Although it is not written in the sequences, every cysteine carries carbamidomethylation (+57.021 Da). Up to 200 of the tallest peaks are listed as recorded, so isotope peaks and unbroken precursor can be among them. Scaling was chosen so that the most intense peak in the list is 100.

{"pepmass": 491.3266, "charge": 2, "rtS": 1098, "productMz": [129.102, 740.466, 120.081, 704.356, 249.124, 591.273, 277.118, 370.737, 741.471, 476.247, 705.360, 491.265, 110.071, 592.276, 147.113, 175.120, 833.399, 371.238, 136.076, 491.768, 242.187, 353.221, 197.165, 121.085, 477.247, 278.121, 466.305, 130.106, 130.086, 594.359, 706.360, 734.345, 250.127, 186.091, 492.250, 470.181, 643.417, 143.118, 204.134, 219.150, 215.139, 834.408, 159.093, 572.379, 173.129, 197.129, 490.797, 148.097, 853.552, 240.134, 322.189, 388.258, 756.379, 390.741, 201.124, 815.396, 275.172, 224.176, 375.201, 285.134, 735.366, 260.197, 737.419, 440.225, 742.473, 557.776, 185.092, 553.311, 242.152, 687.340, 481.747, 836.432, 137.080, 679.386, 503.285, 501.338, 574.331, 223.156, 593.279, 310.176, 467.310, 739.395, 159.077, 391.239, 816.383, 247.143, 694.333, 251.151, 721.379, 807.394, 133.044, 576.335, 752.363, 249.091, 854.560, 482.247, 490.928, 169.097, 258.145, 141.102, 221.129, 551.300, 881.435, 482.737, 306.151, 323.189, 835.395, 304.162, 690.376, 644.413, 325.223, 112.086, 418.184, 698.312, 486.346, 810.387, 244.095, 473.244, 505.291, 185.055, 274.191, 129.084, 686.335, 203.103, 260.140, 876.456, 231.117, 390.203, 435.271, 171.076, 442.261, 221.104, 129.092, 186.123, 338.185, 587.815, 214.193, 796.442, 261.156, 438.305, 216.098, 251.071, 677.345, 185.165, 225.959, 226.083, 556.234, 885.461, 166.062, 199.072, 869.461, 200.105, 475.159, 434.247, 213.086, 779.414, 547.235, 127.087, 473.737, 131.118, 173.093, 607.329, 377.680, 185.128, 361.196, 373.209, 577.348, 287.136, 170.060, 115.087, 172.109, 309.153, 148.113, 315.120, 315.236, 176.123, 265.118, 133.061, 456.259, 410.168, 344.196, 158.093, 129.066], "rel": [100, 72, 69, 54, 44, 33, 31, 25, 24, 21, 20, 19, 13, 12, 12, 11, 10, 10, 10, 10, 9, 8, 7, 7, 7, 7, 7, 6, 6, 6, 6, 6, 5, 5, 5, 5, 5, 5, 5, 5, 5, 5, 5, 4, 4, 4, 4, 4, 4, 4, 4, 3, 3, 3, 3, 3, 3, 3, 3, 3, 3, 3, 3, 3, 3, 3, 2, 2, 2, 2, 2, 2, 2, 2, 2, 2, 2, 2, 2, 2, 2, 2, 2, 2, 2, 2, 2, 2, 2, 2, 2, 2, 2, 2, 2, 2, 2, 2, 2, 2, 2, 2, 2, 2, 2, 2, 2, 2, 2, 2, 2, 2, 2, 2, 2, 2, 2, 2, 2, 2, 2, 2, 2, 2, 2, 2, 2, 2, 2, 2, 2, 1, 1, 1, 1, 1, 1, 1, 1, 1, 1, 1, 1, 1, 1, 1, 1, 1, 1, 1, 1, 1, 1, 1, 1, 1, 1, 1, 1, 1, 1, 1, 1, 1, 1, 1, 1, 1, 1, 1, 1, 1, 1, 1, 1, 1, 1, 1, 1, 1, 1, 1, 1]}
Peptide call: KIPAALLQK
Confidence in the match: almost certain
Calculated monoisotopic mass: 980.6383 Da
Explained intensity: 33%
Bond coverage: 8 of 8
Protein: Putative leucine-rich alpha-2-glycoprotein-like (LOC118290663, A0A2U9CU15)
Residues whose order the peaks leave open: none
Marked peaks:
- 129.102: y1-18
- 130.086: y1-17
- 130.106: y1-18 isotope
- 147.113: y1
- 197.129: b4-17^2+
- 214.193: a2
- 224.176: b2-18
- 240.134: int(PAA)
- 242.187: b2
- 258.145: y2-17
- 275.172: y2
- 353.221: int(IPAA)
- 370.737: y7^2+
- 371.238: y7^2+ isotope
- 388.258: y3
- 466.305: int(PAALL)
- 467.310: int(PAALL) isotope
- 501.338: y4
- 572.379: y5
- 594.359: int(PAALLQ)
- 643.417: y6
- 740.466: y7
- 741.471: y7 isotope
- 742.473: y7 2nd isotope
- 853.552: y8
- 854.560: y8 isotope

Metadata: Sample organism: Scophthalmus maximus. Sample conditions: material: liver lipid droplets; time: 48 hours post-injection; treatment: PBS injection (control). The proteins underwent trypsin digestion. Tandem mass spectra were obtained on Q Exactive HF by means of HCD fragmentation.